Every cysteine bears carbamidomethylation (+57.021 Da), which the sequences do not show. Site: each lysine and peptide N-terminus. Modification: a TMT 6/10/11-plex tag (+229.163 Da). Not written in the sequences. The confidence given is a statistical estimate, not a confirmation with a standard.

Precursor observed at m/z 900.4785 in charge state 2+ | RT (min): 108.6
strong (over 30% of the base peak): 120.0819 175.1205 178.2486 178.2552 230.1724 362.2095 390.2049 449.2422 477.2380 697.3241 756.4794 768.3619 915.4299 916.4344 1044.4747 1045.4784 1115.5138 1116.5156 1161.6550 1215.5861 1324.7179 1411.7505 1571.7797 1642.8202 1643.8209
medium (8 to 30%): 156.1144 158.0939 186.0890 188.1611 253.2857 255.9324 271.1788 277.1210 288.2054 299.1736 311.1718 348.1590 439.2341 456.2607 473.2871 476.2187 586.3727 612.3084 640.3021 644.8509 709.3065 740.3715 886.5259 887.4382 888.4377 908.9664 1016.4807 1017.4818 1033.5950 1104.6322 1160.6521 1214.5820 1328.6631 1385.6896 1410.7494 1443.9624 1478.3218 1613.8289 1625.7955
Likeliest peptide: CSYGAFEAVIGQLR (very strong, 99%)
Theoretical neutral mass: 1798.9239 Da
Share of listed intensity explained: 56%
Protein match: Chain A, iron Centre cytochrome c protein (Dhaf_3269, B8G2D7)
Neutral mass: 1798.942 Da
Assignments: {"imm(F)": 120.0819, "y1-NH3": 158.0939, "y1": 175.1205, "int(GQ)": 186.0890, "tag ion": 230.1724, "y2-NH3": 271.1788, "int(FE)": 277.1210, "y2": 288.2054, "int(IGQ)": 299.1736, "int(AFE)": 348.1590, "a1": 362.2095, "b1": 390.2049, "a2": 449.2422, "y4-NH3": 456.2607, "y4": 473.2871, "b2": 477.2380, "y5": 586.3727, "a3": 612.3084, "b3": 640.3021, "b4": 697.3241, "a5": 740.3715, "y7": 756.4794, "b5": 768.3619, "a6": 887.4382, "b6": 915.4299, "a7": 1016.4807, "a7 13C": 1017.4818, "b7": 1044.4747, "b7 13C": 1045.4784, "b8": 1115.5138, "y11": 1160.6521, "b9": 1214.5820, "y13": 1410.7494}

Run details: The analysed material came from Desulfitobacterium hafniense DCB-2. Conditions of this sample: strain: DCB-2; material: cells; extract: OFF-Gel peptide fraction; fraction: 07. Proteins were digested with trypsin. Acquired on Orbitrap Fusion Lumos with HCD.